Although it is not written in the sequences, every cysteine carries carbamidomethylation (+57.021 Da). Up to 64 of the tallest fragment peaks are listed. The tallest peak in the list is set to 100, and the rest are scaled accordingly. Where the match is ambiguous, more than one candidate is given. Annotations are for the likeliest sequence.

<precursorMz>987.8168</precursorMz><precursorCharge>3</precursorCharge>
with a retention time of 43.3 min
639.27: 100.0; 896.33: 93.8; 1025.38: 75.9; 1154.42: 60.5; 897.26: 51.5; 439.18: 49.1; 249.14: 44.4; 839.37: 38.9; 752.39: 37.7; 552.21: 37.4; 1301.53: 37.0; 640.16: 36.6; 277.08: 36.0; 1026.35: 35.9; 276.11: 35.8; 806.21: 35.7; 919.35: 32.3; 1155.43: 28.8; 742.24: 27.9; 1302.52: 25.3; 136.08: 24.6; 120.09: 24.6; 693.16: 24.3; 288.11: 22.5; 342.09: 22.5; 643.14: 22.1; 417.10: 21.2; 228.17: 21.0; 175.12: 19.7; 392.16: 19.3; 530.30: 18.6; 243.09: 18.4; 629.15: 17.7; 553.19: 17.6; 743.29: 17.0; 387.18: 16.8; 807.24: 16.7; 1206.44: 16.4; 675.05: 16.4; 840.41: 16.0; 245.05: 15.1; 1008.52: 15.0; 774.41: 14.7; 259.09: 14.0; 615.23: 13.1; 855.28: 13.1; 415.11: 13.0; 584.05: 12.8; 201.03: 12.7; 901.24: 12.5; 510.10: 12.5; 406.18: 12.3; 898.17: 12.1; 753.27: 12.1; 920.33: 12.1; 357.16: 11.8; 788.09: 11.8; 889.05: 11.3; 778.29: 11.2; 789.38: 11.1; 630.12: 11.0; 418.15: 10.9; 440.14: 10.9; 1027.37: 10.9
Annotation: y(1)+ +R (175.12), y(2)+ +T (276.11), y(3)+ +Y (439.18), y(4)+ +L (552.21), y(5)+ +S (639.27), y(6)+ +L (752.39), y(7)+ +S (839.37), y(8)+ +G (896.33), y(9)+ +E (1025.38), y(10)+ +E (1154.42), y(11)+ +F (1301.53), b(2)+ +YL (277.08), b(3)+ +D (392.16), b(6)+ +EGD (693.16), b(7)+ +L (806.21), b(8)+ +I (919.35), b(11)+ +SAE (1206.44), b(14)++ +VQN (774.41), b(8)-H2O+ (901.24), a(2)+ (249.14), a(7)+ (778.29), b(2)-H2O+ or y(2)-NH3+ (259.09), imm F (120.09), imm Y (136.08), y(3)+ iso1 (440.14), y(4)+ iso1 (553.19), y(5)+ iso1 (640.16), y(6)+ iso1 (753.27), b(7)+ iso1 (807.24), y(7)+ iso1 (840.41), y(8)+ iso1 (897.26), b(8)+ iso1 (920.33), y(9)+ iso1 (1026.35), y(10)+ iso1 (1155.43), y(11)+ iso1 (1302.52)
Suggested sequence: YLDEGDLISAEVQNIFEEGSLSLYTR
Estimated confidence: 99%
Not ruled out: n/a
Modifications: none
Chemical formula: C131H201N31O47
Theoretical neutral mass: 2960.4291 Da
Mass error: -0.2 ppm
Intensity explained: 72%
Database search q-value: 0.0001
Order not fixed by the main ion series: Y1-L2, E4-D6, S9-E11, V12-N14

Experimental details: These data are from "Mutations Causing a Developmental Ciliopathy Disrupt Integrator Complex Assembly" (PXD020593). The study covers Drosophila melanogaster and Homo sapiens. Experimental condition: strain: S2. Proteins were proteolysed with trypsin. Mass spectrometer: Orbitrap Fusion. Fragments were measured at unit resolution, so match them within 0.5 m/z.